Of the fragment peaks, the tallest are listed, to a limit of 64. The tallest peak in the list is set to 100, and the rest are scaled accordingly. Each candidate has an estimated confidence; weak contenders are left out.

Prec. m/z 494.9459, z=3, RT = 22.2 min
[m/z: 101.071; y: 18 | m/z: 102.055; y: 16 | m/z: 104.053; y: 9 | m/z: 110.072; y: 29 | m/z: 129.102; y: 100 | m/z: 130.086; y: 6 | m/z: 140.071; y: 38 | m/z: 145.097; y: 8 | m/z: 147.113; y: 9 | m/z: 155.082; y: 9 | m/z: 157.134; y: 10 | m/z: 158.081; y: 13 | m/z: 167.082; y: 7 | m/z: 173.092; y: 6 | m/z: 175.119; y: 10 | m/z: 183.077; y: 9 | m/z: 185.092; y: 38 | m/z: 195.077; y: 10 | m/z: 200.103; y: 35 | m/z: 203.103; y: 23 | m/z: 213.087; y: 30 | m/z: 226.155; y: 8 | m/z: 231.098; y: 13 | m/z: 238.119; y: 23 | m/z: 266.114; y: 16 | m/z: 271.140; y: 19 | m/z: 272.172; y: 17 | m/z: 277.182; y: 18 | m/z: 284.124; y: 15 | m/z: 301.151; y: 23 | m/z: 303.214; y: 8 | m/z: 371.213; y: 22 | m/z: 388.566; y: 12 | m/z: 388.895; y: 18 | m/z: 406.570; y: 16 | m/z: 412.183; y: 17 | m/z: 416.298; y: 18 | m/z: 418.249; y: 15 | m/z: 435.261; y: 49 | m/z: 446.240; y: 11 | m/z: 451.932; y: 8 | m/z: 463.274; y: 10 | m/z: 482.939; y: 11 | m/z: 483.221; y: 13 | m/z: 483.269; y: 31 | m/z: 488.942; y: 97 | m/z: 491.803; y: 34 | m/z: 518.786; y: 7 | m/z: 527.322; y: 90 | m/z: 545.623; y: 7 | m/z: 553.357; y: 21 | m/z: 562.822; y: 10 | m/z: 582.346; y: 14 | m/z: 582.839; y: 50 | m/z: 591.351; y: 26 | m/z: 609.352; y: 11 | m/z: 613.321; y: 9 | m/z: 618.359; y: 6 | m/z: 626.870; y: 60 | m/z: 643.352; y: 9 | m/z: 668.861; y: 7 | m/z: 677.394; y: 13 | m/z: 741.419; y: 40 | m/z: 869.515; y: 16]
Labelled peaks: y1 +K 147.113 | y2 +R 303.214 | y3 +I 416.298 | y4 +H 553.357 | y4 2+ 277.182 | y6 +GM 741.419 | y6 2+ 371.213 | y7 +K 869.515 | y7 2+ 435.261 | y8 2+ +I 491.803 | y9 2+ +A 527.322 | y10 2+ +Q 591.351 | y11 2+ +A 626.870 | y11 3+ 418.249 | y12 2+ +T 677.394 | y12 3+ 451.932 | b2 +ET 231.098 | b12 2+ 668.861 | y1-H2O 129.102 | y1-NH3 130.086 | y10-NH3 2+ 582.839 | y11-NH3 2+ 618.359 | b2-H2O 213.087 | b3-H2O 284.124 | b4-H2O 412.183 | b5-H2O 483.221 | a1 102.055 | a2 203.103 | p-H2O 3+ 488.942 | internal TA-CO 145.097 | internal TA-H2O 155.082 | internal TA 173.092 | internal AQ 200.103 | internal AQA 271.140 | internal TAQ 301.151 | Imm-Q 101.071 | Imm-M 104.053 | Imm-H 110.072
Match: ETAQAIKGMHIRK
Confidence: confident
Mods: none; Chemical formula: C63H111N21O18S; Taxon: Homo sapiens; Neutral mass: 1481.816 Da

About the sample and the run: The sample derives from Homo sapiens. Experimental condition: strain: K562; material: cytoplasmic fraction; extract: total protein; method: nanoLC-MS/MS Q Exactive Plus, data-dependent; fraction: unfractionated. Protease used: trypsin. The method of fragmentation was HCD.